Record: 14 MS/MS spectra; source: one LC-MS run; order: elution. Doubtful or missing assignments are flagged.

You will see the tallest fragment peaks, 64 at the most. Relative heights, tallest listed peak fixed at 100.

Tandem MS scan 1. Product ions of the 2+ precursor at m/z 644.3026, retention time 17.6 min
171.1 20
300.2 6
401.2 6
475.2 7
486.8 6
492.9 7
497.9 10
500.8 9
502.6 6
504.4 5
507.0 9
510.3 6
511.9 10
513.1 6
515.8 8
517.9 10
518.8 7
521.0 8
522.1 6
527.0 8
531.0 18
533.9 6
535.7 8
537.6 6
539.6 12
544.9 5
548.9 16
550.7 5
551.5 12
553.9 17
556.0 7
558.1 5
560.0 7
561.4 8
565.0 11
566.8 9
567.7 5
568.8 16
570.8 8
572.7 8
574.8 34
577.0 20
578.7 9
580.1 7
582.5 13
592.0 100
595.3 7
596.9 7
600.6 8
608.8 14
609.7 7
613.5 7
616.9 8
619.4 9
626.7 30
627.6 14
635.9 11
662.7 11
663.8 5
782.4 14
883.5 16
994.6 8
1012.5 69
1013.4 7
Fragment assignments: none
Peptide: unknown

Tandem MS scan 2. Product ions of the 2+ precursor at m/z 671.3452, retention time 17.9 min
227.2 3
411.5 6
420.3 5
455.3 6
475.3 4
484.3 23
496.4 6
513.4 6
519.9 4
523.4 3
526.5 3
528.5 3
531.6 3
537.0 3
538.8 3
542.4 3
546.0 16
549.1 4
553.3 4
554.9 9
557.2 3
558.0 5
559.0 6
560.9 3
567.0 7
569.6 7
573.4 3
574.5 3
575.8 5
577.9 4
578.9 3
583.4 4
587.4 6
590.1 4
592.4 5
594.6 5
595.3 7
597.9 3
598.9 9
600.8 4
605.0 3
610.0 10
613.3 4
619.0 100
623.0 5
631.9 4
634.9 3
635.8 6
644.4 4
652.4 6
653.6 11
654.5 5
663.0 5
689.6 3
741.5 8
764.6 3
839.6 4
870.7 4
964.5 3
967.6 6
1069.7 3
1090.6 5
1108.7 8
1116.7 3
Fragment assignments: none
Peptide: not identified

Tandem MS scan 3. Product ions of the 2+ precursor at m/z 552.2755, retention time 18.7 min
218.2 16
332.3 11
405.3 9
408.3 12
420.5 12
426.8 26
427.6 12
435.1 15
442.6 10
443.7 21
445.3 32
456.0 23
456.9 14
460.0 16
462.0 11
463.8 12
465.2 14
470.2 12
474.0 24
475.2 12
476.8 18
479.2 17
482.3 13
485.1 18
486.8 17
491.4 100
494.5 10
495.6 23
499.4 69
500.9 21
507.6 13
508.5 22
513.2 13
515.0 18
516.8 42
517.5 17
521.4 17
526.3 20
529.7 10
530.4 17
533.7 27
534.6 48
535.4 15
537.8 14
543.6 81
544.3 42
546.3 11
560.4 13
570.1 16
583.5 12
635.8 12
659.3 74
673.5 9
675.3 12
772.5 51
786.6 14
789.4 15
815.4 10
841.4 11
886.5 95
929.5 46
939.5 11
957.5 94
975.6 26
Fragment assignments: 218.2 is y2; 332.3 is y3; 445.3 is y4; 560.4 is y5; 675.3 is y6; 516.8 is y9^2; 544.3 is b5; 659.3 is b6; 772.5 is b7; 886.5 is b8; 957.5 is b9; 526.3 is b5-H2O; 939.5 is b9-H2O; 543.6 is p-H2O^2
Peptide: ASNRDDLNAK [98%]
Precursor error: -0.2 ppm
Explained intensity: 38%

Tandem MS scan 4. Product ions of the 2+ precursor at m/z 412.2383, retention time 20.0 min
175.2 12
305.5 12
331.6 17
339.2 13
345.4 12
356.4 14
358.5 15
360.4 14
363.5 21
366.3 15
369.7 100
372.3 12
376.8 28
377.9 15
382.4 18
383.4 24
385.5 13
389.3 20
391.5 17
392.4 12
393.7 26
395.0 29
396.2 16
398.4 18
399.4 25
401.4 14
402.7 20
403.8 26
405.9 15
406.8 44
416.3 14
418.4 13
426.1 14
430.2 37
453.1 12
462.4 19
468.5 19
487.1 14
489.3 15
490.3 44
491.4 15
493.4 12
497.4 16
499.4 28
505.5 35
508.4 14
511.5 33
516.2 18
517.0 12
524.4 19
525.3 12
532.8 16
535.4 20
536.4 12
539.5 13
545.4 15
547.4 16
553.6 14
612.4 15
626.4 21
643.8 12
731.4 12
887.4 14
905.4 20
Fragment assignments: none
Peptide: no confident match

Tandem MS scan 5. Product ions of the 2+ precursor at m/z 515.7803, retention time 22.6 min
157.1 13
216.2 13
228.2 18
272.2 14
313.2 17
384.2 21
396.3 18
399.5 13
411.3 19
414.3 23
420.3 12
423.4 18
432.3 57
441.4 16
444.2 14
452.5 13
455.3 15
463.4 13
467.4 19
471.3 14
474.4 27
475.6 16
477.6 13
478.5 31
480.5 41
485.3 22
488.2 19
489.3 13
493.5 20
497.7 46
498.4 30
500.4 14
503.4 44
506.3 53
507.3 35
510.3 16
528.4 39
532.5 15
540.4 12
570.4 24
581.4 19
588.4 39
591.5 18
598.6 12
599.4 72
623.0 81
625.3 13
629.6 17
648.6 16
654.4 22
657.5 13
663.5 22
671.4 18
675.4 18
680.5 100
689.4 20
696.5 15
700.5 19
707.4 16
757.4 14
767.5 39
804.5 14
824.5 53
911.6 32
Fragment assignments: 432.3 is y5; 503.4 is y6; 216.2 is b2; 528.4 is b6; 599.4 is b7; 696.5 is b8; 767.5 is b9; 824.5 is b10; 911.6 is b11; 485.3 is y6-H2O; 510.3 is b6-H2O; 581.4 is b7-H2O; 506.3 is p-H2O^2
Peptide: SKAAGLAPAGST [95%]
Precursor error: +0.6 ppm
Explained intensity: 30%

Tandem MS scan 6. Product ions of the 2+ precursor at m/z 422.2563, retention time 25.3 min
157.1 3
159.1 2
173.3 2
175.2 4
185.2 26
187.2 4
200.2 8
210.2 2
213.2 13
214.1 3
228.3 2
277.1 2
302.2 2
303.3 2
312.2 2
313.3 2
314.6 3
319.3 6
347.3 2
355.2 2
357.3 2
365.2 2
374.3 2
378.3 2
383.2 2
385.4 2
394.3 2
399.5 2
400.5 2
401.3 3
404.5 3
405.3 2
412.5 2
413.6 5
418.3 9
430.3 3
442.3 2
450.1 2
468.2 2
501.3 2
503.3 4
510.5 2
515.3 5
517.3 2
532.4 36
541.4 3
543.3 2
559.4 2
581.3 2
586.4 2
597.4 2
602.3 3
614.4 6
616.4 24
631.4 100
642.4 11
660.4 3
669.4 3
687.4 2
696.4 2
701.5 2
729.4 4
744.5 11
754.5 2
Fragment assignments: 175.2 is y1; 319.3 is y3; 418.3 is y4; 532.4 is y5; 631.4 is y6; 744.5 is y7; 213.2 is b2; 312.2 is b3; 669.4 is b7; 157.1 is y1-H2O; 302.2 is y3-NH3; 401.3 is y4-NH3; 515.3 is y5-NH3; 614.4 is y6-NH3; 185.2 is a2
Peptide: VIVNVSGR [95%]
Precursor error: +0.8 ppm
Explained intensity: 61%

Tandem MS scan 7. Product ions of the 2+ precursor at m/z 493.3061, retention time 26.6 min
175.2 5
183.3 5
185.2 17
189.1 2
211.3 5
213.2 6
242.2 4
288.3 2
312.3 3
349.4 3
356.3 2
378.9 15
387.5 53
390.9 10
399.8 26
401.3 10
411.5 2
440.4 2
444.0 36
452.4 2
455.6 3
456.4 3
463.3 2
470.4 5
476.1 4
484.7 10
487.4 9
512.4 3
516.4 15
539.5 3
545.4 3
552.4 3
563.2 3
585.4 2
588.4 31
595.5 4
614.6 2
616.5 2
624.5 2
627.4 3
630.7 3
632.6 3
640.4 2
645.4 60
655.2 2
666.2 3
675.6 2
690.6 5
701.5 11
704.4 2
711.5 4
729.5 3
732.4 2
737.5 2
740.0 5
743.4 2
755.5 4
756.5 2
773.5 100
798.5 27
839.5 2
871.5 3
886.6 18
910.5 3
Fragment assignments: 175.2 is y1; 288.3 is y2; 401.3 is y3; 516.4 is y4; 645.4 is y5; 773.5 is y6; 387.5 is y6^2; 886.6 is y7; 444.0 is y7^2; 213.2 is b2; 470.4 is b4; 585.4 is b5; 627.4 is y5-H2O; 755.5 is y6-H2O; 452.4 is b4-H2O; 185.2 is a2
Peptide: VLKEDILR [99%]
Precursor error: +0.9 ppm
Explained intensity: 57%

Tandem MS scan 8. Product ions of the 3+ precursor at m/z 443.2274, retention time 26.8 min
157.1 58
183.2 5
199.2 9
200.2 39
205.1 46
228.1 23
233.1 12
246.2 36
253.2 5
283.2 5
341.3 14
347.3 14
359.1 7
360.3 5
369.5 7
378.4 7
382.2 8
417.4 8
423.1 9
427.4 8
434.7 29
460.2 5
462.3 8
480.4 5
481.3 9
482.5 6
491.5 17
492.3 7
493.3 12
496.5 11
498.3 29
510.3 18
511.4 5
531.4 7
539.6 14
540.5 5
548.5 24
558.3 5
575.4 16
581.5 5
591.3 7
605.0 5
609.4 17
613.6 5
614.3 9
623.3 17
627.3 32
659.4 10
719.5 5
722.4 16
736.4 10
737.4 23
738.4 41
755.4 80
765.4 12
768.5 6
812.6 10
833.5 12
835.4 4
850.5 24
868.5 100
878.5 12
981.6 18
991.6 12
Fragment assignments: 246.2 is y2; 498.3 is y4; 627.3 is y5; 755.4 is y6; 378.4 is y6^2; 868.5 is y7; 434.7 is y7^2; 981.6 is y8; 491.5 is y8^2; 548.5 is y9^2; 233.1 is b2; 347.3 is b3; 460.2 is b4; 591.3 is b10^2; 228.1 is y2-H2O; 481.3 is y4-NH3; 737.4 is y6-H2O; 738.4 is y6-NH3; 850.5 is y7-H2O; 605.0 is y10-H2O^2; 205.1 is a2
Peptide: TMNLIQEHDVK [99%]
Precursor error: +0.1 ppm
Explained intensity: 55%

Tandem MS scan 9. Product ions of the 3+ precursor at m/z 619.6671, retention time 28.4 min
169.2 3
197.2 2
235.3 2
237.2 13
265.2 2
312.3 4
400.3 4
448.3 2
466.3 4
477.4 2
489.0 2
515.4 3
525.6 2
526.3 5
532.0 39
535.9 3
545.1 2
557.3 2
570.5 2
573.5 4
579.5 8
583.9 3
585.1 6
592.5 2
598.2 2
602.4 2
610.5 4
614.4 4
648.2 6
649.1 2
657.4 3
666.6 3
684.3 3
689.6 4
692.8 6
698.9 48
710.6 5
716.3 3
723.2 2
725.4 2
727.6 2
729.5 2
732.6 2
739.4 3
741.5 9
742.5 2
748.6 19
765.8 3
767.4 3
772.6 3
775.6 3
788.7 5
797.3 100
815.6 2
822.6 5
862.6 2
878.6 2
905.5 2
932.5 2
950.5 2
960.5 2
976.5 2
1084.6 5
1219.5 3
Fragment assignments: 583.9 is y9^2; 698.9 is y11^2; 748.6 is y12^2; 797.3 is y13^2; 532.0 is y13^3; 265.2 is b2; 905.5 is b8; 237.2 is a2
Peptide: TYPVTETIHREEILR [95%]
Precursor error: +0.1 ppm
Explained intensity: 56%

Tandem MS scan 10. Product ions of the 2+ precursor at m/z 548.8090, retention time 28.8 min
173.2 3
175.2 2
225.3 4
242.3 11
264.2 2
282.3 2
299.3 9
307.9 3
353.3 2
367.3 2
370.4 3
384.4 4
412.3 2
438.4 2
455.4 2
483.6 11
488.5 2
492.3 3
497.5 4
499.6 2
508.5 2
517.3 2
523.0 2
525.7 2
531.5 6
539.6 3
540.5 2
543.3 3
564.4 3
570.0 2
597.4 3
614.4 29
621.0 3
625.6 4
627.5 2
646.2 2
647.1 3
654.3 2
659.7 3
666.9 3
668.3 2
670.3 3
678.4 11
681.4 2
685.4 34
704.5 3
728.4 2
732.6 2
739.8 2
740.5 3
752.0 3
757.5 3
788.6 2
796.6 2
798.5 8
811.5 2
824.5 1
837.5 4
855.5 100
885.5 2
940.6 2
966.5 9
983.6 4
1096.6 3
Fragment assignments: 175.2 is y1; 517.3 is y4; 614.4 is y5; 307.9 is y5^2; 685.4 is y6; 798.5 is y7; 855.5 is y8; 983.6 is y9; 492.3 is y9^2; 242.3 is b2; 299.3 is b3; 412.3 is b4; 597.4 is y5-NH3; 668.3 is y6-NH3; 837.5 is y8-H2O; 966.5 is y9-NH3; 225.3 is b2-NH3; 384.4 is a4; 483.6 is y9-H2O^2 or b5
Peptide: LQGIAPNLDR [98%]
Precursor error: -0.2 ppm
Explained intensity: 68%

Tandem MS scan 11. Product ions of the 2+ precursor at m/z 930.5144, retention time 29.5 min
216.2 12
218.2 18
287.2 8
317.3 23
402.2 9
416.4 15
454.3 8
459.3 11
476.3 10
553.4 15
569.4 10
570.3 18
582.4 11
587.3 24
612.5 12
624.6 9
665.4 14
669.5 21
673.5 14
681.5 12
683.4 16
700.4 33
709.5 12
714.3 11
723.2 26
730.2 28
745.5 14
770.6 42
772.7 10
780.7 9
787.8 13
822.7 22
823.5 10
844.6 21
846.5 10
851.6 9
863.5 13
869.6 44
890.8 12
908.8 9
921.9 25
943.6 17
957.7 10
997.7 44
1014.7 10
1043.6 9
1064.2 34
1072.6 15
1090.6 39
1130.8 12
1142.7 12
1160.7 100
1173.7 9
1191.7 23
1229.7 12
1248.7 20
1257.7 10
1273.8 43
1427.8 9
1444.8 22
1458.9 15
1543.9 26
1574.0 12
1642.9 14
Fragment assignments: none
Peptide: unassigned

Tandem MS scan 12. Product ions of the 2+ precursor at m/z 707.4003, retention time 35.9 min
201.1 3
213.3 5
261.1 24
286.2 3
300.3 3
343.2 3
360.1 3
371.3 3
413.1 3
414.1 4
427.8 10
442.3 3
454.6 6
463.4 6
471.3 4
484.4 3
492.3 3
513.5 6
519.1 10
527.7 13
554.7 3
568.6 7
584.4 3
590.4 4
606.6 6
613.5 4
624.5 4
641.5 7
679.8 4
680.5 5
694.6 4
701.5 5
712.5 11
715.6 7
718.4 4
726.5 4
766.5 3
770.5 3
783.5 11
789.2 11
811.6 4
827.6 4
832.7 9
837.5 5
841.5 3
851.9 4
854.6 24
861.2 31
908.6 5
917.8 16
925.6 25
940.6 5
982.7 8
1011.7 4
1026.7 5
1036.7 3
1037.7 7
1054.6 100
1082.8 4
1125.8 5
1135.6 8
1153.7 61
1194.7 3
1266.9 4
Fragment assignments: 261.1 is y2; 360.1 is y3; 641.5 is b6; 712.5 is b7; 783.5 is b8; 854.6 is b9; 427.8 is b9^2; 925.6 is b10; 1054.6 is b11; 527.7 is b11^2; 1153.7 is b12; 1266.9 is b13; 471.3 is y4-H2O; 624.5 is b6-NH3; 766.5 is b8-NH3; 837.5 is b9-NH3; 908.6 is b10-NH3; 1036.7 is b11-H2O; 1037.7 is b11-NH3; 1135.6 is b12-H2O; 613.5 is a6; 1026.7 is a11
Peptide: AKLNTLAAAAEVLE [95%]
Precursor error: -1.0 ppm
Explained intensity: 60%

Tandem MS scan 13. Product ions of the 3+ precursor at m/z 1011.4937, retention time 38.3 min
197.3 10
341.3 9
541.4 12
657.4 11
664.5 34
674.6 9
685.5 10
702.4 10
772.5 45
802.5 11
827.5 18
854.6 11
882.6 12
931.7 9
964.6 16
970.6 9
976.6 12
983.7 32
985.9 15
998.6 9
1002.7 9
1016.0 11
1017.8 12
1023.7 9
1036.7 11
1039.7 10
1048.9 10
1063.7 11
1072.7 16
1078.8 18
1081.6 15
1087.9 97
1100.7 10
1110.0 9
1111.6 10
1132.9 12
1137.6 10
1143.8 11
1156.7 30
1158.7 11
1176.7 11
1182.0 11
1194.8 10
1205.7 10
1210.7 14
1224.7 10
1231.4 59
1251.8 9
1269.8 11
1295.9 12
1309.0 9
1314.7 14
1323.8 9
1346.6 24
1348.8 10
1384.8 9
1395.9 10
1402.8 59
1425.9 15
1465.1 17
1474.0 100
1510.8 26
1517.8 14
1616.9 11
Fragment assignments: 664.5 is y6; 827.5 is y7; 964.6 is y8; 1063.7 is y9; 1176.7 is y10; 1402.8 is y12; 1517.8 is y13; 1616.9 is y14; 882.6 is y15^2; 1087.9 is y19^2; 1269.8 is b13; 985.9 is b19^2; 1158.7 is y10-H2O; 1384.8 is y12-H2O; 1078.8 is y19-H2O^2; 341.3 is b3-H2O; 976.6 is b19-H2O^2; 1224.7 is b23-H2O^2; 1348.8 is b25-H2O^2
Peptide: WTAASTAGIPPDTFVDPELVHYPTFDGK [90%]
Precursor error: -0.4 ppm
Explained intensity: 34%

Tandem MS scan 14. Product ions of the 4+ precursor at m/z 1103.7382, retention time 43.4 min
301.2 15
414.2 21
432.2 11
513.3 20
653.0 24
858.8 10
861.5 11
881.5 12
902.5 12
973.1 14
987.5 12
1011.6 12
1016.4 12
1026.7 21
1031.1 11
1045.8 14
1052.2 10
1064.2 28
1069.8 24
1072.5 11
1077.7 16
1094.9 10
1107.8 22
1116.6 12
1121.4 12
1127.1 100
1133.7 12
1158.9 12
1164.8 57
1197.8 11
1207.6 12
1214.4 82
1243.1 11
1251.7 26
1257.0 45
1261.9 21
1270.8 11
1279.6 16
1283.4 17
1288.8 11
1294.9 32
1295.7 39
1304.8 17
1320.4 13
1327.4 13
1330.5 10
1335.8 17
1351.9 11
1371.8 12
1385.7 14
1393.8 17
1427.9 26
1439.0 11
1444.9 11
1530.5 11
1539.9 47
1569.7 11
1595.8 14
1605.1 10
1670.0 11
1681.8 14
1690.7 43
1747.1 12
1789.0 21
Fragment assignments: none
Peptide: no peptide assigned

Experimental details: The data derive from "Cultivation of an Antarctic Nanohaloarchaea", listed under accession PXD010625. Cell pellet bead-beaten in RIPA buffer; proteins separated on 3-8% Tris-acetate gel, silver-stained, sliced by size range, reduced, alkylated, trypsin-digested in gel; nanoLC-MS/MS on Orbitrap Fusion Lumos. The sample: run type: fraction series; organism: Candidatus Nanohaloarchaeum antarcticus with Halorubrum lacusprofundi (enrichment co-culture); material: cells (whole cell protein extract); extract: SDS-PAGE gel slice, in-gel trypsin digest; fraction: gel slice 52-95 kDa. Proteins were cut into peptides with trypsin. Data were collected on Orbitrap Fusion Lumos. Low-resolution MS/MS; allow 0.5 m/z on fragment masses.